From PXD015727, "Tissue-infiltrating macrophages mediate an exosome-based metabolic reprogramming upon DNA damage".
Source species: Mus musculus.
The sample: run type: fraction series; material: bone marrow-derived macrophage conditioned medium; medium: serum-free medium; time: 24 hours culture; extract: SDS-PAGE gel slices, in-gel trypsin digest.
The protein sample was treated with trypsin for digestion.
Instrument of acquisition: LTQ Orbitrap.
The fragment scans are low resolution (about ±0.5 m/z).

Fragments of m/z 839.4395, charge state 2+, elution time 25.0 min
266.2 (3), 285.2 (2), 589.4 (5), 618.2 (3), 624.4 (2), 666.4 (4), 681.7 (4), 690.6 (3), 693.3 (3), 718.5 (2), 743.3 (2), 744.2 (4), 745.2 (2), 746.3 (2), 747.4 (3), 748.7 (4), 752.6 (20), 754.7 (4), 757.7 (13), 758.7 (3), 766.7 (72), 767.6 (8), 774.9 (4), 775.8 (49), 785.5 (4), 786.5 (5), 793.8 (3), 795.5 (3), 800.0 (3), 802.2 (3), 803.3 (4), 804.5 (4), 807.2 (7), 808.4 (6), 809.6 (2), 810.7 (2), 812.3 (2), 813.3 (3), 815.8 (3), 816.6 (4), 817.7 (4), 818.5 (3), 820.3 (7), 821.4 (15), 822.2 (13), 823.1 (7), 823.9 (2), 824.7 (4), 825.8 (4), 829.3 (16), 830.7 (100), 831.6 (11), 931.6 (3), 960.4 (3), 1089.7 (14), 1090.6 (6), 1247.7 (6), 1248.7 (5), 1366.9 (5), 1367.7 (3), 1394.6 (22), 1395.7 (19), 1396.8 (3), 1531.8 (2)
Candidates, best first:
1) GLKYREGGVESAFHK, high
Molecular formula: C75H116N22O22; Theoretical neutral mass: 1676.8635 Da; Mass error: +0.6 ppm; Source protein: Macrophage-capping protein (Capg, Q99LB4); Organism: Mus musculus; Residues the ladder does not order: G1-K3, Y4-R5, G8-V9, S11-A12
Peak identities:
- y5, 589.4
- y6, 718.5
- y9, 931.6
- y12^2, 690.6
- b5, 618.2
- b6, 747.4
- b7, 804.5
- b9, 960.4
- b10, 1089.7
- b12, 1247.7
- b13, 1394.6
- b14, 1531.8
- b14^2, 766.7
- y2-H2O, 266.2
- b7-H2O, 786.5
- b14-H2O^2, 757.7
- prec-H2O^2, 830.7
- b10 isotope, 1090.6
- b12 isotope, 1248.7
- b13 isotope, 1395.7